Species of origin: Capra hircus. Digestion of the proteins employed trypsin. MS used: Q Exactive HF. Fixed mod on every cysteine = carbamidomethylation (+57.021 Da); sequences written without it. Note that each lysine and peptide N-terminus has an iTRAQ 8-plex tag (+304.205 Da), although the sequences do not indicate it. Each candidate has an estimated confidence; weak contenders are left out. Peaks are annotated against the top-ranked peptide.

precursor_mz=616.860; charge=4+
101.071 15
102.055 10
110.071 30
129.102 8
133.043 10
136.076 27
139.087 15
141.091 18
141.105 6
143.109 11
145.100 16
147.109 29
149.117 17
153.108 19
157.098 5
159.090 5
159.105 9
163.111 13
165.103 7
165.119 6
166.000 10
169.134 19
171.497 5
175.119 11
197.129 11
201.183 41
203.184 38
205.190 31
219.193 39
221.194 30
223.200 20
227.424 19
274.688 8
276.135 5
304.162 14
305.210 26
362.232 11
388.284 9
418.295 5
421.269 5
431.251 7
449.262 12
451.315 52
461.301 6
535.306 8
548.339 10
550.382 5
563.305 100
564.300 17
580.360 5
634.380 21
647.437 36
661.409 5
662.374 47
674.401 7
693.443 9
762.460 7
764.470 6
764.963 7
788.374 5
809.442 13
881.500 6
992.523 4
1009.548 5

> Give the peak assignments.
m/z 451.315: y1 +K
m/z 550.382: y2 +V
m/z 647.437: y3 +P
m/z 762.460: y4 +D
m/z 764.470: y8(2+)
m/z 362.232: b1 +G
m/z 449.262: b2 +S
m/z 563.305: b3 +N
m/z 662.374: b4 +V
m/z 809.442: b5 +F
m/z 431.251: b2-H2O
m/z 421.269: a2
m/z 535.306: a3
m/z 634.380: a4
m/z 101.071: imm(Q)
m/z 136.076: imm(Y)
m/z 305.210: tag ion

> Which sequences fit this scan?
GSNVFQGYLKDPVK
Conf.: confident

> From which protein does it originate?
Long-chain-fatty-acid--CoA ligase (A0A8C2PH07), residues 597 to 610 (other genes whose proteins hold it: 9).

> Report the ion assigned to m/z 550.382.
That's y2 at m/z 550.382, in other words the last 2 residues (VK), charge 1+.

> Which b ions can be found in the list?
b1, b2, b3, b4 and b5.